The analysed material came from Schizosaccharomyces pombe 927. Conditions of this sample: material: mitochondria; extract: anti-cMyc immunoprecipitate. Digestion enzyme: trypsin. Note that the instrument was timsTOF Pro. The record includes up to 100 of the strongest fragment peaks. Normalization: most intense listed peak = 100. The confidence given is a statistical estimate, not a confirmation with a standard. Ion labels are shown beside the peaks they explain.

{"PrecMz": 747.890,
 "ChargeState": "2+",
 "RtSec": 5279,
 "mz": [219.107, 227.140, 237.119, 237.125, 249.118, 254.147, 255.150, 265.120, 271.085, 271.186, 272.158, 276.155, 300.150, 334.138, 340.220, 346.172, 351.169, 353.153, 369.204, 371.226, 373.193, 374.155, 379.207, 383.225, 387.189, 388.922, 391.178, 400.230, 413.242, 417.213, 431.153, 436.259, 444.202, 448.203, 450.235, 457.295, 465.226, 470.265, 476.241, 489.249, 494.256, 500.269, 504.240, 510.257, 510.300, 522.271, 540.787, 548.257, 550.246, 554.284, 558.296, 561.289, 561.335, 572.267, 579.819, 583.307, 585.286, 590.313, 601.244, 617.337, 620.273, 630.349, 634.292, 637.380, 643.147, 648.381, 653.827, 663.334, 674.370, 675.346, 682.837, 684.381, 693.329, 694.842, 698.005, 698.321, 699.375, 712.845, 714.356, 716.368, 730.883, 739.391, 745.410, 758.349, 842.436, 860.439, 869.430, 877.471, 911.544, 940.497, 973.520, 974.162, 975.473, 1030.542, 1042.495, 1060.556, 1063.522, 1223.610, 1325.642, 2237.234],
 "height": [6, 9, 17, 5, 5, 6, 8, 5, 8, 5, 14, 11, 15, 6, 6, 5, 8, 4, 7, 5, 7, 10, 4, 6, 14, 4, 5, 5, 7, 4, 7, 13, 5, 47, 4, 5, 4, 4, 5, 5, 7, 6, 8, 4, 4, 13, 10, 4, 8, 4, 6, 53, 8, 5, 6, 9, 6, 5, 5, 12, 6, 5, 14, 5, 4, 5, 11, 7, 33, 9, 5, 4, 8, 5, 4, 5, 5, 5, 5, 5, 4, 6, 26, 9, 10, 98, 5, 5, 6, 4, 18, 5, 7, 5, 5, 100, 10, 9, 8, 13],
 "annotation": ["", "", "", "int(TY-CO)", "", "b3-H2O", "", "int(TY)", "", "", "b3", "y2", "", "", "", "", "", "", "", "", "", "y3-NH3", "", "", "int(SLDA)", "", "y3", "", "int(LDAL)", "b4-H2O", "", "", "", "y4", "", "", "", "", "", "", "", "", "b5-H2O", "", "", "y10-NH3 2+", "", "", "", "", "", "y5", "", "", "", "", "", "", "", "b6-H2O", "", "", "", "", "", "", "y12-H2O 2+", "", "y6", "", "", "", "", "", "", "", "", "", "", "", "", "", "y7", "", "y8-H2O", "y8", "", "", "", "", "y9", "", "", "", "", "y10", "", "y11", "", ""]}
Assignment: GITYSLDALLGDEK (confidence 0.99)
Mods: none
Explained intensity: 51%
Bonds covered: 10 of 13
Order not shown by the fragments: G1-T3, E13-K14